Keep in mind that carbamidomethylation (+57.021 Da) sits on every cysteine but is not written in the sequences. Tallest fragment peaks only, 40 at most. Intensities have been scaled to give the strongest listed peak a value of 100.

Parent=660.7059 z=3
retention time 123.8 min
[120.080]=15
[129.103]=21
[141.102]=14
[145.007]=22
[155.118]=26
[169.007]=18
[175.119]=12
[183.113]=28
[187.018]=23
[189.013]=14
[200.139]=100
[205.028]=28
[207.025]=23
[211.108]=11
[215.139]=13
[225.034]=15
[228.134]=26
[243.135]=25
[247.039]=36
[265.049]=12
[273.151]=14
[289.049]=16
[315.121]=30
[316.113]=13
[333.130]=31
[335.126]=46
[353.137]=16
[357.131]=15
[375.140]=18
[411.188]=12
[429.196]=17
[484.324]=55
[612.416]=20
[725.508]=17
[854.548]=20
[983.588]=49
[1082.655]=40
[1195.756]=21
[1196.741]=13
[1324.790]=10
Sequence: NLEDALELVEELKPLVR - firm, 99%
Formula: C88H150N22O29; Monoisotopic mass: 1979.0939 Da; Precursor mass error: +1.0 ppm; Matched intensity: 47%; Bonds covered: 10 of 16; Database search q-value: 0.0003; Observed mass: 1979.096 Da
Peak identities: 175.12 = y1 +R; 484.32 = y4 +PLV; 612.42 = y5 +K; 725.51 = y6 +L; 854.55 = y7 +E; 983.59 = y8 +E; 1082.66 = y9 +V; 1195.76 = y10 +L; 1324.79 = y11 +E; 228.13 = b2 +NL; 211.11 = b2-NH3; 200.14 = a2; 215.14 = int LE-CO; 243.14 = int LE; 316.11 = int EDA; 429.20 = int LEDA

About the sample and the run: The sample: organism: Clostridium kluyveri-dominated enrichment culture; material: cell pellet; medium: mineral medium. The peptides result from digestion with trypsin. Spectra were acquired by HCD fragmentation; the instrument was Q Exactive.